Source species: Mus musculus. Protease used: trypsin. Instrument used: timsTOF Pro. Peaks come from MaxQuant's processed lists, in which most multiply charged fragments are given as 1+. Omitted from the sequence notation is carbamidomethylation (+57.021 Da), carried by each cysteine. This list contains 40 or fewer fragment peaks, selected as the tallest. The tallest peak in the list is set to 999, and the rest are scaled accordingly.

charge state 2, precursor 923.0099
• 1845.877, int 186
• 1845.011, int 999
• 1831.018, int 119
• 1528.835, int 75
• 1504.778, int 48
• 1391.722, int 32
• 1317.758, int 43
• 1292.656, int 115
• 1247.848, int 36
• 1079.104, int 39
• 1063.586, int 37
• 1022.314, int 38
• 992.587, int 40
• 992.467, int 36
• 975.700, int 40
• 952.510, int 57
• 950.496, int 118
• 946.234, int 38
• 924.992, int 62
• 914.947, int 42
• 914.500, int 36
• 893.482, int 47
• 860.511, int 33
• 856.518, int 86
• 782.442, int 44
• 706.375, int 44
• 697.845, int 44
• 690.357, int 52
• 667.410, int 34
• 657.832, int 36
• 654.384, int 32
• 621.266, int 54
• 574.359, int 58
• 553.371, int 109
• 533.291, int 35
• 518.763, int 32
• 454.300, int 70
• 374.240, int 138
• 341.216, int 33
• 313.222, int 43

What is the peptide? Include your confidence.
GALVIVNDLGGDFK[+72.0211]GIGK (good)

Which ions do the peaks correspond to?
374.240 is y4, 574.359 is y5, 893.482 is y8, 950.496 is y9, 1063.586 is y10, 1292.656 is y12, 1391.722 is y13, 1504.778 is y14, 341.216 is b4, 454.300 is b5, 553.371 is b6, 667.410 is b7, 782.442 is b8, 313.222 is a4, 914.500 is p-NH3²⁺, 1845.011 is p

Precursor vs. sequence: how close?
The error is +0.5 ppm, given a calculated m/z of 923.0095.